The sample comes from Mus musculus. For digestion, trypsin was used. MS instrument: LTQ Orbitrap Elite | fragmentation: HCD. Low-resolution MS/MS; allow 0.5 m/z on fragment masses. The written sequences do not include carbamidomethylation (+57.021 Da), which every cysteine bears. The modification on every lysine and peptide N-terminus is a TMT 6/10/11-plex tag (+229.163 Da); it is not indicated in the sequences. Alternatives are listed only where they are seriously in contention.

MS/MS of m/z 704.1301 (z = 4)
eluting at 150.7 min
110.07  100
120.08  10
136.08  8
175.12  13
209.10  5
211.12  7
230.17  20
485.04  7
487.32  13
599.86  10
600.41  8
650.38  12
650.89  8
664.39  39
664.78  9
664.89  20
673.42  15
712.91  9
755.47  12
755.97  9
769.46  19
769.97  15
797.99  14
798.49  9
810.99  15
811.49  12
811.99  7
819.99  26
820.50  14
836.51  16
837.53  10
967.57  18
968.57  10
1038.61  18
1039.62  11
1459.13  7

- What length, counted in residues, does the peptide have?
  Peptide length = 23 residues.

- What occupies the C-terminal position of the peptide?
  Arginine [R].

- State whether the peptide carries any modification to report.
  The answer is no.

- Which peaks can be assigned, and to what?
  [(110.07, "immonium H"), (136.08, "immonium Y"), (175.12, "y1+"), (487.32, "b3+"), (599.86, "b9++"), (600.41, "b4+"), (664.39, "b10++"), (673.42, "y6+"), (712.91, "b11++"), (769.46, "b12++"), (810.99, "b13-H2O++"), (819.99, "b13++"), (836.51, "y7+"), (837.53, "y7+ M+1"), (967.57, "y8+"), (968.57, "y8+ M+1"), (1038.61, "y9+"), (1039.62, "y9+ M+1")]

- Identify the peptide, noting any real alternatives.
  #1 SLGLVDRNNEPLTHAMYNLASLR [0.99]

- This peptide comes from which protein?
  ATP-dependent RNA helicase DHX30 (Dhx30, Q99PU8), residues 337 to 359; number of other genes with the same peptide: 1.

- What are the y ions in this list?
  y1, y6, y7, y8 and y9.